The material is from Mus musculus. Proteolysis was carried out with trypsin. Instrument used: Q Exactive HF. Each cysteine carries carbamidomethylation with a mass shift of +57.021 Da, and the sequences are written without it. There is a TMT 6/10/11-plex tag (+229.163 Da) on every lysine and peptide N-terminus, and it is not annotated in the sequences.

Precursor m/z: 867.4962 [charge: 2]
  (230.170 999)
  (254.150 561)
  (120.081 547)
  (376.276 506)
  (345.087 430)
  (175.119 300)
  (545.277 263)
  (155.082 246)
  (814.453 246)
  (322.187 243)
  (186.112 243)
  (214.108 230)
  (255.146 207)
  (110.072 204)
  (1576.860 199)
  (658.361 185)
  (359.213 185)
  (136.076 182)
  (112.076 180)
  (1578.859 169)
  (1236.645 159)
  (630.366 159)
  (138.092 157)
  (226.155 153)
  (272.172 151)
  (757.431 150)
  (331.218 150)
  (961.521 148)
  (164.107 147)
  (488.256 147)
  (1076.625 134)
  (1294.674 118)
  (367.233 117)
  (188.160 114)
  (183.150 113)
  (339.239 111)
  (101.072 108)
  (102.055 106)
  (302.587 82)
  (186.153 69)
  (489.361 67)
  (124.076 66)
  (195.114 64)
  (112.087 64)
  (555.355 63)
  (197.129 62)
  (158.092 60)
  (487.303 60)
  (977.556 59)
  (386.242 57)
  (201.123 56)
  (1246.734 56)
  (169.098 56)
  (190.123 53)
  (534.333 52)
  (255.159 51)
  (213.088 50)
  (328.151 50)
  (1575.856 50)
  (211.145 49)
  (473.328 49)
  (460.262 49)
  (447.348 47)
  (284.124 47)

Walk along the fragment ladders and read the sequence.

In neutral form, the 2+ precursor at m/z 867.4962 has a mass of 1732.978 Da.

With water plus a proton (19.018) as the starting point, the y ladder from the C-terminus reads:
y1 175.119: +156.101 = R
y2 272.172: +97.053 = P
y(n) 977.556: +705.384 = an unresolved gap
y(n) 1076.625: +99.069 = V
y(n) 1246.734: +170.109 = tentatively A + V, or G + L/I, order unknown
The gap from the last y ion to the whole peptide (MH+) is 487.25, which corresponds to a gap consistent with E + E, after taking off the terminal +229.16

b series, N-terminal residue first, counted from a proton (1.007):
b1 359.213: +358.206 = E with the terminal +229.16
b2 488.256: +129.043 = E
b3 545.277: +57.021 = G
b4 658.361: +113.084 = L/I
b5 757.431: +99.070 = V
b6 814.453: +57.022 = G
b7 961.521: +147.068 = F
b(n) 1236.645: +275.124 = tentatively F + Q, order unknown

Joining the ladders at b 1236.645 and y 272.172: 226.18 = a gap consistent with L/I + L/I

Together the steps give EEGLVGF[275.124 Da][226.18 Da]PR, with each open stretch written as its mass. L is written for L/I.

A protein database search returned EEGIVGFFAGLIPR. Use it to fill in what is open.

FAG weighs 275.127, for the gap of 275.124.
LI weighs 226.168, for the gap of 226.18.
Peptide mass: 1732.971 Da (calculated).

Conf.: near certain
Marked peaks: imm E (102.055); imm R-NH3 (112.087); imm F (120.081); y1-NH3 (158.092); y1 (175.119); intact tag (230.170); y2-NH3 (255.146); y2 (272.172); a1 (331.218); b1 (359.213); a2 (460.262); b2 (488.256); b3 (545.277); a4 (630.366); b4 (658.361); b5 (757.431); b6 (814.453); b7 (961.521); y9 (977.556); y10 (1076.625); b10 (1236.645); y12 (1246.734)